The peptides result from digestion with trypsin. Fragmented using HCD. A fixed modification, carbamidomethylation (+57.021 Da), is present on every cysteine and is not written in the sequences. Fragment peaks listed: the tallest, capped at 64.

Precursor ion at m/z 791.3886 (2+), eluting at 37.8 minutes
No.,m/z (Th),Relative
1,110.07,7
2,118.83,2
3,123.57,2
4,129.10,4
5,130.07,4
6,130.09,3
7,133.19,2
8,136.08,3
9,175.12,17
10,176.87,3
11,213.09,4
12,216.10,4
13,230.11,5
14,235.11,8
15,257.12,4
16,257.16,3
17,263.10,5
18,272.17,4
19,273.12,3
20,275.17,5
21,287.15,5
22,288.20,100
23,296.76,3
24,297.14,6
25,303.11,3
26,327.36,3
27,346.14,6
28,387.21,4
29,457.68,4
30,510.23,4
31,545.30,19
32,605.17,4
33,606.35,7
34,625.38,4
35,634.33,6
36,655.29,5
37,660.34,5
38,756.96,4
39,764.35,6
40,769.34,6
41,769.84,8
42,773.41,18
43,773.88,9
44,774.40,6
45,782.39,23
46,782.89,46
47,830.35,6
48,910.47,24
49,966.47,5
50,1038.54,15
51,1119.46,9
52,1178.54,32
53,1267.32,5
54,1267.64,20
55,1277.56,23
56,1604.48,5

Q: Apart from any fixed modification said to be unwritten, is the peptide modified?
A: None.

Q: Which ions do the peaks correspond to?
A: imm(H) = 110.07; y1 = 175.12; internal TQ = 230.11; internal QQ = 257.12; a2 = 287.15; y2 = 288.20; b2-18 = 297.14; y7(2+) = 387.21; y5 = 545.30; y11(2+) = 634.33; y6 = 660.34; y7 = 773.41; precursor-18(2+) = 782.39; precursor-17(2+) = 782.89; y8 = 910.47; y9 = 1038.54; y11 = 1267.64; b11-17 = 1277.56

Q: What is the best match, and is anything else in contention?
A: {"QWTQQHLDAADLR": 0.90}

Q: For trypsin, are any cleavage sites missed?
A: Missed cleavages: none.

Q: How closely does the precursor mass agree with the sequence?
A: Referenced to the computed m/z of 791.3921, the error is -4.4 ppm.

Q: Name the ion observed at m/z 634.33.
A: Identity of m/z 634.33: y11(2+) - the last 11 residues (TQQHLDAADLR), charge 2+.